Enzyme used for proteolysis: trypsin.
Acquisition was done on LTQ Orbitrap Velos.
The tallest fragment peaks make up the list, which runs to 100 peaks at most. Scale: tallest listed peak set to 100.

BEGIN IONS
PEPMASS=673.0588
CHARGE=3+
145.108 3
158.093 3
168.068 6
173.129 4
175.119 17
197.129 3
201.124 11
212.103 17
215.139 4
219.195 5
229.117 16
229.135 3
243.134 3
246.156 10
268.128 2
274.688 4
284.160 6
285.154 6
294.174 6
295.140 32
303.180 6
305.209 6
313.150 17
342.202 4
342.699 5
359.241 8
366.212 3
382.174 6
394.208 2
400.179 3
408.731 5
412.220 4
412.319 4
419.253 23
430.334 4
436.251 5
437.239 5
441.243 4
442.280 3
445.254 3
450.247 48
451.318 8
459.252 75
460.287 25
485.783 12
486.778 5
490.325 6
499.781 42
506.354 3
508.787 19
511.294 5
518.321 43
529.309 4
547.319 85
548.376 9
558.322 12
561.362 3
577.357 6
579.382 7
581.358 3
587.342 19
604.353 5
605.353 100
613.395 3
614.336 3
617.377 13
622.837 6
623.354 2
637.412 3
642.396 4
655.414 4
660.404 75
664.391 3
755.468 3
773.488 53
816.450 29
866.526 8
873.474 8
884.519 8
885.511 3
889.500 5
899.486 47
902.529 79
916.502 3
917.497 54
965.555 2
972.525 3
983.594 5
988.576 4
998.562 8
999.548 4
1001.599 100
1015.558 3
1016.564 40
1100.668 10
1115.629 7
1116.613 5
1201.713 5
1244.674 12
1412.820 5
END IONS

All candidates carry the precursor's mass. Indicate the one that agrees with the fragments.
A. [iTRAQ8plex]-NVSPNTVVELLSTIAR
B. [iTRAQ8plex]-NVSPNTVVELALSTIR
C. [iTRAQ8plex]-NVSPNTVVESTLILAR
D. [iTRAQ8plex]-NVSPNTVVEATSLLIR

Answer: A
Match counts for b and y ions: 20 for A, 16 for B, 17 for C and 15 for D.

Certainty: confident
Marked peaks: 605.35 [b3]; 1001.60 [y9]; 547.32 [y5]; 902.53 [y8]; 660.40 [y6]; 917.50 [b6]; 773.49 [y7]; 899.49 [b6-H2O]; 518.32 [b2]; 1016.56 [b7]; 295.14 [internal-PNT-H2O]; 816.45 [b5]; 460.29 [y4]; 419.25 [b1]; 587.34 [b3-H2O]; 175.12 [y1]; 313.15 [internal-PNT]; 212.10 [internal-PN]; 229.12 [internal-VE]; 1244.67 [b9]; 201.12 [internal-TV]; 1100.67 [y10]; 246.16 [y2]; 359.24 [y3]; 884.52 [y8-H2O]; 998.56 [b7-H2O]; 1115.63 [b8]; 577.36 [a3]; 490.33 [a2]; 284.16 [internal-VSP]; 889.50 [a6]; 983.59 [y9-H2O]; 1412.82 [y13]; 1201.71 [y11]; 173.13 [internal-TV-CO]; 999.55 [b7-NH3]; 642.40 [y6-H2O]; 988.58 [a7]; 412.22 [internal-PNTV]; 215.14 [internal-TI]; 529.31 [y5-H2O]; 342.20 [internal-VEL]; 442.28 [y4-H2O]; 885.51 [y8-NH3]; 197.13 [internal-TI-H2O]; 158.09 [y1-NH3]; 243.13 [internal-EL]; 755.47 [y7-H2O]; 400.18 [internal-SPNT]